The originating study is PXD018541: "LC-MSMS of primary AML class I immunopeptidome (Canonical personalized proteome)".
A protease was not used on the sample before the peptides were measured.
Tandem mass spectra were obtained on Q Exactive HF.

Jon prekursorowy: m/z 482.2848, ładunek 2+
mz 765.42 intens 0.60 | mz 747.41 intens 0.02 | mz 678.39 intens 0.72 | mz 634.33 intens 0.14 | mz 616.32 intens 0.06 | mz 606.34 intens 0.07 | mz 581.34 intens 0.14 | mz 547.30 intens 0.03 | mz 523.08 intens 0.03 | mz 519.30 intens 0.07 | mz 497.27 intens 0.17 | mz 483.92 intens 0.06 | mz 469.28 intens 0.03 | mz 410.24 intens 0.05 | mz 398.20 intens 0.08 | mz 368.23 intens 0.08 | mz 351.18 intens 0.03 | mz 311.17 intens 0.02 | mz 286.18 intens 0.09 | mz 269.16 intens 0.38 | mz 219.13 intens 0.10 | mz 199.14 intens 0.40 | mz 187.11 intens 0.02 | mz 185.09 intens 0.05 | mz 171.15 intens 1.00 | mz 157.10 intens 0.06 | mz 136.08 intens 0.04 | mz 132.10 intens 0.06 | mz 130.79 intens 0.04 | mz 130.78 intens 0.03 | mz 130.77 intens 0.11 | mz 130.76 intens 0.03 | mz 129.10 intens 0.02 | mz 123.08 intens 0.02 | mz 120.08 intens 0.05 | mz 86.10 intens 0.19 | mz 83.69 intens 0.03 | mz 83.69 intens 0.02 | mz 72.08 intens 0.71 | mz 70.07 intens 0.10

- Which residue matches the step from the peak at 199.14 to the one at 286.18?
  The observed gap, 87.04, agrees with the residue mass of serine (S), 87.03.

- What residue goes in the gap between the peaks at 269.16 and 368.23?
  The match is valine (V): gap 99.07, residue mass 99.07.

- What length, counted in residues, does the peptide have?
  The peptide has 9 residues.

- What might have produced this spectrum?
  1. VVSPVNVHI [confident]

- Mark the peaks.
  P immonium at 70.07, V immonium at 72.08, L/I immonium at 86.10, y1 at 132.10, internal-SP-28 at 157.10, a2 at 171.15, internal-SP at 185.09, internal-VS at 187.11, b2 at 199.14, y2 at 269.16, b3 at 286.18, internal-PVN at 311.17, internal-NVH at 351.18, y3 at 368.23, internal-SPVN at 398.20, internal-PVNV at 410.24, internal-PVNVH at 547.30, y5 at 581.34, y6 at 678.39, y7-18 at 747.41, y7 at 765.42